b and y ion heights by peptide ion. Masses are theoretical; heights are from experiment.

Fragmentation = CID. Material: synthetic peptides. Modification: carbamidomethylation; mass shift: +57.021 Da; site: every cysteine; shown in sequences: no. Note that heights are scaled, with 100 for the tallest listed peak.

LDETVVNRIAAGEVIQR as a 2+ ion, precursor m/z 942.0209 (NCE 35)
416.262	2	y3+
515.330	7	y4+
558.277	1	b5+
701.394	5	y6+
763.444	24	y14++
772.431	5	y7+
827.965	100	y15++
843.468	7	y8+
885.479	1	y16++
927.489	2	b8+
956.552	7	y9+
1040.573	2	b9+
1111.611	2	b10+
1112.653	2	y10+
1182.648	2	b11+
1239.669	2	b12+
1368.712	9	b13+
1467.780	2	b14+
1580.864	3	b15+
1708.923	5	b16+

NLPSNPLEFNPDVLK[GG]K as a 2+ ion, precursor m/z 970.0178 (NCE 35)
389.251	4	y2+
502.335	5	y3+
526.262	1	b5+
601.403	5	y4+
707.390	2	y11++
716.430	1	y5+
736.399	1	b7+
764.412	2	y12++
813.483	17	y6+
856.454	100	y14++
865.441	2	b8+
912.996	8	y15++
927.526	10	y7+
1012.510	2	b9+
1074.594	12	y8+
1126.553	4	b10+
1203.637	5	y9+
1316.721	1	y10+
1338.632	2	b12+
1413.774	17	y11+
1437.701	2	b13+
1527.817	2	y12+
1550.785	2	b14+
1711.901	4	y14+

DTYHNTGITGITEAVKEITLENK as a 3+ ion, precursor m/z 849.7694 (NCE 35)
252.145	1	y4++
261.156	10	y2+
390.198	5	y3+
487.779	3	y8++
503.282	9	y4+
517.204	14	b4+
530.738	2	b10++
537.314	4	y9++
572.832	9	y10++
587.280	6	b11++
604.330	21	y5+
631.247	15	b5+
637.804	9	b12++
687.877	7	y12++
702.326	4	b13++
717.414	34	y6+
732.295	12	b6+
737.844	7	b14++
744.419	4	y13++
772.930	15	y14++
787.378	6	b15++
789.316	7	b7+
823.454	26	y15++
879.996	5	y16++
902.400	19	b8+
908.507	42	y17++
915.947	19	b17++
959.031	29	y18++
972.489	14	b18++
974.552	37	y8+
1003.448	8	b9+
1016.052	100	y19++
1023.013	5	b19++
1060.469	13	b10+
1073.620	19	y9+
1079.555	10	b20++
1084.582	33	y20++
1144.076	11	b21++
1144.657	36	y10+
1166.113	7	y21++
1173.553	19	b11+
1201.098	15	b22++
1273.700	8	y11+
1274.601	9	b12+
1374.747	11	y12+
1403.644	6	b13+
1474.681	8	b14+
1544.853	2	y14+
1573.749	13	b15+
1645.901	2	y15+

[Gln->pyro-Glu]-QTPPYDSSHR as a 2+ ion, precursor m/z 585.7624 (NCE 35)
175.119	1	y1+
310.140	2	b3+
312.178	2	y2+
399.210	3	y3+
407.193	1	b4+
431.196	4	y7++
479.723	100	y8++
486.242	13	y4+
570.256	1	b5+
601.269	9	y5+
685.283	1	b6+
764.332	4	y6+
861.385	11	y7+
996.406	1	b9+

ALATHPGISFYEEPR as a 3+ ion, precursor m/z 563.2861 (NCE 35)
185.128	5	b2+
272.172	5	y2+
347.164	5	y5++
401.214	5	y3+
420.698	4	y6++
424.735	2	b9++
464.214	4	y7++
494.272	2	b5+
498.269	4	b10++
530.257	15	y4+
579.801	5	b11++
597.793	4	y10++
644.322	4	b12++
666.323	1	y11++
693.320	14	y5+
708.843	3	b13++
716.846	5	y12++
752.365	100	y13++
761.430	4	b8+
808.907	2	y14++
840.389	3	y6+
848.462	3	b9+
927.421	1	y7+
995.531	4	b10+

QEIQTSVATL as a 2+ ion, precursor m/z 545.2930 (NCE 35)
233.150	38	y2+
258.108	3	b2+
304.187	41	y3+
371.193	12	b3+
403.255	18	y4+
490.287	15	y5+
499.251	21	b4+
591.335	18	y6+
600.299	18	b5+
687.331	21	b6+
719.393	6	y7+
786.399	100	b7+
857.436	79	b8+
958.484	21	b9+

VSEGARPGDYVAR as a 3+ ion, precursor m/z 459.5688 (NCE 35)
187.108	14	b2+
246.156	1	y2+
316.150	2	b3+
345.224	2	y3+
389.198	3	y7++
467.249	3	y8++
502.767	7	y9++
508.288	2	y4+
531.278	37	y10++
595.799	100	y11++
639.315	87	y12++

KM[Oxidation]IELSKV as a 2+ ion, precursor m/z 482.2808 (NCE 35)
246.181	14	y2+
276.138	7	b2+
333.213	13	y3+
389.222	9	b3+
418.233	6	y7++
423.741	19	b7++
446.297	20	y4+
518.264	13	b4+
575.340	10	y5+
631.348	39	b5+
688.424	26	y6+
718.380	100	b6+
835.459	60	y7+
846.475	21	b7+

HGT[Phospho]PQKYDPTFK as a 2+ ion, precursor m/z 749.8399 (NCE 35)
294.181	8	y2+
376.102	13	b3+
385.690	2	y6++
395.229	3	y3+
449.737	6	y7++
473.154	2	b4+
492.282	100	y4+
504.203	13	b8++
513.766	1	y8++
552.729	2	b9++
562.293	6	y9++
601.213	5	b5+
603.253	3	b10++
607.309	13	y5+
652.800	17	y10++
676.787	23	b11++
681.310	11	y11++
729.308	12	b6+
770.372	9	y6+
892.371	2	b7+
898.467	7	y7+
1007.398	88	b8+
1123.578	43	y9+
1205.499	3	b10+
1304.592	2	y10+